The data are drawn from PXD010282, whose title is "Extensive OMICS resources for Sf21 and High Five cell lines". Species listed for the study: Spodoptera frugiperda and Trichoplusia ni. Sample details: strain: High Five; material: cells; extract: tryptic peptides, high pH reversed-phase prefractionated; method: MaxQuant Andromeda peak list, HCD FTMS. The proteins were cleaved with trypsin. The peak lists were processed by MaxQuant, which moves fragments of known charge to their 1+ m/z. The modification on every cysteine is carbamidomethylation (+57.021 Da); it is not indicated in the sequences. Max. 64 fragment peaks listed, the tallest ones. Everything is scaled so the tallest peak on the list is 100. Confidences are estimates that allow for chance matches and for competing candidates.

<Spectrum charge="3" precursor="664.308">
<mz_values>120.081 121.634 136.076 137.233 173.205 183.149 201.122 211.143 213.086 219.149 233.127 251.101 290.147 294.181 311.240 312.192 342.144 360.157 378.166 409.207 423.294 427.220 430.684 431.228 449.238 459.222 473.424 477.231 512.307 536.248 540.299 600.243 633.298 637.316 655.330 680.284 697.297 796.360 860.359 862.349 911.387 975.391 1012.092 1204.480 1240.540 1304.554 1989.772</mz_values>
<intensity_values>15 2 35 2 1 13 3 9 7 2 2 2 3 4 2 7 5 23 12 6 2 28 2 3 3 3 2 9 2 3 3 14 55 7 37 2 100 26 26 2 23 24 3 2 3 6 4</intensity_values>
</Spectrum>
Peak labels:
| m/z | ion |
|---|---|
| 290.147 | y2+ +RD |
| 600.243 | y4+ +YM[Oxidation] |
| 697.297 | y5+ +P |
| 860.359 | y6+ +Y |
| 430.684 | y6++ |
| 975.391 | y7+ +D |
| 1304.554 | y10+ +TDI |
| 378.166 | b3+ +ETF |
| 477.231 | b4+ +V |
| 536.248 | y4-CH4SO+ |
| 633.298 | y5-CH4SO+ |
| 796.360 | y6-CH4SO+ |
| 911.387 | y7-CH4SO+ |
| 213.086 | b2-H2O+ |
| 360.157 | b3-H2O+ |
| 459.222 | b4-H2O+ |
| 449.238 | a4+ |
| 183.149 | int. PL-CO |
| 211.143 | int. PL |
| 294.181 | int. PLT-H2O |
| 312.192 | int. PLT |
| 427.220 | int. PLTD |
| 655.330 | int. PLTDID |
| 120.081 | imm F |
| 136.076 | imm Y |
ID: ETFVPLTDIDYPYM[Oxidation]RD - almost certain, 99%
PTMs: oxidation on M14
Chemical formula: C90H131N19O30S
From protein: Multifunctional fusion protein (LOC113493698, A0A7E5VGP8)
Location: 551-566